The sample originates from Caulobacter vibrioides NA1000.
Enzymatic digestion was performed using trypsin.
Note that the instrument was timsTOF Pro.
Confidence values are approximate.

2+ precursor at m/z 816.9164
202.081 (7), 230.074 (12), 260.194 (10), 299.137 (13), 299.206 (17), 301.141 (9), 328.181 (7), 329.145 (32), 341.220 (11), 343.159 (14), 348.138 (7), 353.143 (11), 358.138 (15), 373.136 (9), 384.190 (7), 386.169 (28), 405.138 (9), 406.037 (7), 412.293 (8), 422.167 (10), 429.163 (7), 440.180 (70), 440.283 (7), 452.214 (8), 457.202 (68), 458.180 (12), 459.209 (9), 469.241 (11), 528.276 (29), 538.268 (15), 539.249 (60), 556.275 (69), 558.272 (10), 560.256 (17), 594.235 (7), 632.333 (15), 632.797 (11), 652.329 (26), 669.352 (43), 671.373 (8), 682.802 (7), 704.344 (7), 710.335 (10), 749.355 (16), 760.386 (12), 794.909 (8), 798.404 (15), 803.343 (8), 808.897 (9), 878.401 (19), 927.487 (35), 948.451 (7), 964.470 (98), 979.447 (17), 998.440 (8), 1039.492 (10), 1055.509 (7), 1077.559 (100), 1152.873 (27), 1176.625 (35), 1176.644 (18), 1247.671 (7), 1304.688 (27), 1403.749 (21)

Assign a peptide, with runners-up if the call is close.
1. DNVGAVIFGQDQEIK [99%]

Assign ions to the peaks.
202.081 a2, 230.074 b2, 260.194 y2, 329.145 b3, 341.220 internal GAVI, 373.136 internal DQE, 386.169 b4, 440.180 b5-NH3, 457.202 b5, 528.276 a6, 538.268 b6-H2O, 539.249 b6-NH3, 556.275 b6, 632.333 y5, 652.329 b7-NH3, 669.352 b7, 760.386 y6, 798.404 b8-H2O, 964.470 y8, 1077.559 y9, 1176.625 y10, 1247.671 y11, 1304.688 y12, 1403.749 y13

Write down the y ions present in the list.
y2, y5, y6, y8, y9, y10, y11, y12 and y13.